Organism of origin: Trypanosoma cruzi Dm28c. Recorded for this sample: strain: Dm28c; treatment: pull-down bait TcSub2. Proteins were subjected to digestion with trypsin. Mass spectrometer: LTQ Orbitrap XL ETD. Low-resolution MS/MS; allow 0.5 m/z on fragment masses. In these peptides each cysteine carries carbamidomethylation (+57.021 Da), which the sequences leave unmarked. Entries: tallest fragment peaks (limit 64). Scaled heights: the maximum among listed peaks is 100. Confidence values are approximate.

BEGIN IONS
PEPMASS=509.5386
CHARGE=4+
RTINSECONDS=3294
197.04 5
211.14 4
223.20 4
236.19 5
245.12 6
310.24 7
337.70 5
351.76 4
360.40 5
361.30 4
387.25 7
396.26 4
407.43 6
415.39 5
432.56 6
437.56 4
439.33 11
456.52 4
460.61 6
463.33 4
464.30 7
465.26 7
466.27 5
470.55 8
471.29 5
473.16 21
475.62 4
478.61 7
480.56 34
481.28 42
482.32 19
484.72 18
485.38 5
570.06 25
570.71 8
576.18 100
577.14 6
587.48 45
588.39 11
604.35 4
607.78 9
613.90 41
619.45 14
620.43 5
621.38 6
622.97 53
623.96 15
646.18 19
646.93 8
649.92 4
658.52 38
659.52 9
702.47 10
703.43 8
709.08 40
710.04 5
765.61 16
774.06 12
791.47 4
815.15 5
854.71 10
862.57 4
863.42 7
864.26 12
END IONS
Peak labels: [(604.35, "y5"), (470.55, "y8++"), (587.48, "y10++"), (622.97, "y11++"), (658.52, "y12++"), (439.33, "y12+++"), (709.08, "y13++"), (473.16, "y13+++"), (765.61, "y14++"), (815.15, "y15++"), (576.18, "y16+++"), (613.90, "y17+++"), (646.18, "y18+++"), (197.04, "b2"), (310.24, "b3"), (407.43, "b4"), (619.45, "b6"), (791.47, "b8"), (862.57, "b9"), (774.06, "b15++"), (471.29, "y4-H2O"), (702.47, "b7-H2O"), (620.43, "b6 M+1")]
Best hit: VPLPVLTAAYAHVVDEGRK (secure)
Molecular formula: C93H151N25O26; Precursor mass error: -0.4 ppm; Matched intensity: 56%; Protein: COP9 signalosome complex subunit 12 (TCDM_04771, V5BKA5); Observed mass: 2034.125 Da